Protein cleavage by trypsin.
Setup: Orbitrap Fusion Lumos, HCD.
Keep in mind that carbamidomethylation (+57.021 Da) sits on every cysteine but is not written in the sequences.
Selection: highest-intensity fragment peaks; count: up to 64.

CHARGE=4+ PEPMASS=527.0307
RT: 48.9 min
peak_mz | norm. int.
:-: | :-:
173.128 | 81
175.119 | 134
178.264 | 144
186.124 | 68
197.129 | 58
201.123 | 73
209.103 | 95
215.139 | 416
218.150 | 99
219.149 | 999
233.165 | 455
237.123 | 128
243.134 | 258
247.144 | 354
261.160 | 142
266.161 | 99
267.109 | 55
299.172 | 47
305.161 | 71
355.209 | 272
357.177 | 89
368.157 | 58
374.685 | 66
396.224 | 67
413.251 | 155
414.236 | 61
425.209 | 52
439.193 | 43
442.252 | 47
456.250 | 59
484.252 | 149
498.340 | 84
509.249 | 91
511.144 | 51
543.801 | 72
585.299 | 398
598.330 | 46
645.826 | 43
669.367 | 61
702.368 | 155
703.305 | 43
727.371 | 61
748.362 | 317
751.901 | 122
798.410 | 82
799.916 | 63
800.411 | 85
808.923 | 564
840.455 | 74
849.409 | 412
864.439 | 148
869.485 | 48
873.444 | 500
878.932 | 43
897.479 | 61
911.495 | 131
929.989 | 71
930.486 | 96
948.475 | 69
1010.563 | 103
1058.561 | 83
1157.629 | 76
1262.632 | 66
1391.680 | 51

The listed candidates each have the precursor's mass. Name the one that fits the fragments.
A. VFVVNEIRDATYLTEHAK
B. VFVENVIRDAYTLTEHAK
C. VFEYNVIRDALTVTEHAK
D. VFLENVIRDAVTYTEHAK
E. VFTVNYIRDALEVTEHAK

D; VFLENVIRDAVTYTEHAK. Matching the b and y ions to the spectrum gives 6 for A, 6 for B, 6 for C, 18 for D and 6 for E.

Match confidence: 99%
Annotation:
a2	219.149
y14^2	808.923
y15^2	873.444
int FL-CO	233.165
int LE-CO	215.139
y7	849.409
y5	585.299
b2	247.144
y6	748.362
y3	355.209
int LE	243.134
y12^2	702.368
y4	484.252
y15-H2O^2	864.439
int FL	261.160
y13^2	751.901
y2	218.150
y16^2 M+1	930.486
int HA	209.103
int LEN	357.177
y14-NH3^2	800.411
b10	1157.629
y2-NH3	201.123
b9^2	543.801
y16^2	929.989
y8	948.475
y6^2	374.685
y14-H2O^2	799.916
int TEH	368.157
int EH	267.109
y7^2	425.209
y11^2	645.826
int TEHA	439.193